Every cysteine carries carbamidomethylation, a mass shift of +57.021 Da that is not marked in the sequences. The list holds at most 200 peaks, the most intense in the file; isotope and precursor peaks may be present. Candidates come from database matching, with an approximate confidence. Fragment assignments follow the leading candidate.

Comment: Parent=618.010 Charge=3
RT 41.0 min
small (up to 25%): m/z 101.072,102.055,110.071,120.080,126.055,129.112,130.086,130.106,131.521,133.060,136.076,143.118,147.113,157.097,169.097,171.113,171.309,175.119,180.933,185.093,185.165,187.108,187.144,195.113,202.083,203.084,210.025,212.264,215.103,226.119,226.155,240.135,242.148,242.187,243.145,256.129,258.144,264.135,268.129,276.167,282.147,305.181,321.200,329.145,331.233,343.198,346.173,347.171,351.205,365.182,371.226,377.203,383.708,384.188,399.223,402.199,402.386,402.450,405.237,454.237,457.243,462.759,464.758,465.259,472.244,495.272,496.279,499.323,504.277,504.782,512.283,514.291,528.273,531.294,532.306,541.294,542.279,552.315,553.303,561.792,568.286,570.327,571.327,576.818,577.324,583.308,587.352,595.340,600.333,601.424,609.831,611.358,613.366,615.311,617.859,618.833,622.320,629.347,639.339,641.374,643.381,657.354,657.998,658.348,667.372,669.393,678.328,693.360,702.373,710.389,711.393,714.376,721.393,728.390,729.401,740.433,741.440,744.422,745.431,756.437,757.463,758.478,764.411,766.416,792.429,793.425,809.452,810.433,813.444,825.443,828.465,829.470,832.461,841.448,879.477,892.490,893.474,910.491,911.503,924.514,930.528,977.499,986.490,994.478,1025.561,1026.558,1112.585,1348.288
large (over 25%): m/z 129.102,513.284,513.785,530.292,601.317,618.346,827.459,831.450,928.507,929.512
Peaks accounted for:
101.072,immonium Q
129.102,y1-H2O
130.086,y1-NH3
130.106,y1-H2O isotope
143.118,int(VA-CO)
147.113,y1
157.097,int(SP-CO)
171.113,int(VA)
185.093,int(SP)
187.108,a2
195.113,int(PP)
215.103,b2
226.119,int(PQ)
240.135,int(VAS-H2O)
242.187,int(KI)
243.145,int(NK)
256.129,int(ASP)
258.144,int(VAS)
264.135,int(SPP-H2O)
282.147,int(SPP)
305.181,y3
329.145,b3
371.226,int(IVAS)
384.188,int(PQGT)
399.223,int(PSTL)
405.237,b8-H2O++
457.243,b4
462.759,b9++
464.758,y9++
465.259,y9++ isotope
496.279,int(PPSTL)
504.277,y10-H2O++
504.782,y10-H2O++ isotope
512.283,y5-H2O
513.284,y10++
513.785,y10++ isotope
514.291,y10++ 2nd isotope
530.292,y5
531.294,y5 isotope
532.306,y5 2nd isotope
552.315,b5-H2O
553.303,b5-NH3
570.327,b5
571.327,b5 isotope
583.308,y12-H2O++
643.381,y6
669.393,b6
710.389,b14++
740.433,b7
741.440,b7 isotope
744.422,y7
745.431,y7 isotope
809.452,b8-H2O
810.433,b8-NH3
813.444,y8-H2O
827.459,b8
828.465,b8 isotope
829.470,b8 2nd isotope
831.450,y8
832.461,y8 isotope
910.491,y9-H2O
911.503,y9-H2O isotope
924.514,b9
928.507,y9
929.512,y9 isotope
930.528,y9 2nd isotope
1025.561,y10
1026.558,y10 isotope
1112.585,y11
Call: VDNKIVASPPSTLPQGTK
Conf.: 99%
Next best: none
PTMs: none
Monoisotopic mass: 1851.0102 Da
Explained intensity: 61%
Bond coverage: 15 of 17
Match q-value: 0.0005

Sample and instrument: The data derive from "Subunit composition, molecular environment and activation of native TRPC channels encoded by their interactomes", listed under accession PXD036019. Species in the dataset: Mus musculus and Rattus norvegicus. The proteins had been digested by trypsin.